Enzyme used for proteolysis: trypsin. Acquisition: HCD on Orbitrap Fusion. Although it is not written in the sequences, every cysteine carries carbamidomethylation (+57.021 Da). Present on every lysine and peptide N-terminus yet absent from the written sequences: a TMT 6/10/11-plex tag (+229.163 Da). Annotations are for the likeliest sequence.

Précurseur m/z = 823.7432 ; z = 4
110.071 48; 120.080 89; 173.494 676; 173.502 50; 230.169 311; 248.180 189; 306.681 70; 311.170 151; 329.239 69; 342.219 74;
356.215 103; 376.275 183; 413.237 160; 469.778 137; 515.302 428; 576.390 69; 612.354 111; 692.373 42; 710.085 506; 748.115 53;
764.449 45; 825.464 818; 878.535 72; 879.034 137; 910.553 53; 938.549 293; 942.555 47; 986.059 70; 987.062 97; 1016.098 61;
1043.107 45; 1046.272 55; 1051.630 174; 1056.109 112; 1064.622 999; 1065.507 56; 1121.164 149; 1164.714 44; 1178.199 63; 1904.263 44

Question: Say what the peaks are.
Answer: {"y1": 376.275, "y4": 764.449, "y11++": 878.535, "y12++": 942.555, "y13++": 1016.098, "y14++": 1064.622, "y14+++": 710.085, "y15++": 1121.164, "b1": 329.239, "b3": 515.302, "b4": 612.354, "b6": 825.464, "b7": 938.549, "b8": 1051.630, "b9": 1164.714, "y14-NH3++": 1056.109, "a7": 910.553, "internal-PVN": 311.170, "imm. F": 120.080, "cleaved tag": 230.169, "y11++ isotope": 879.034}

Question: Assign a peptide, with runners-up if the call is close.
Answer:
1) VGEPVNLLIPFQGKPRPQVTWTK (confidence 99%)

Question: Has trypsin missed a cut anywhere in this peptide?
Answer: No missed sites.

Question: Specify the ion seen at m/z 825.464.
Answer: m/z 825.464 is assigned as b6, that is, the first 6 residues (VGEPVN), charge 1+.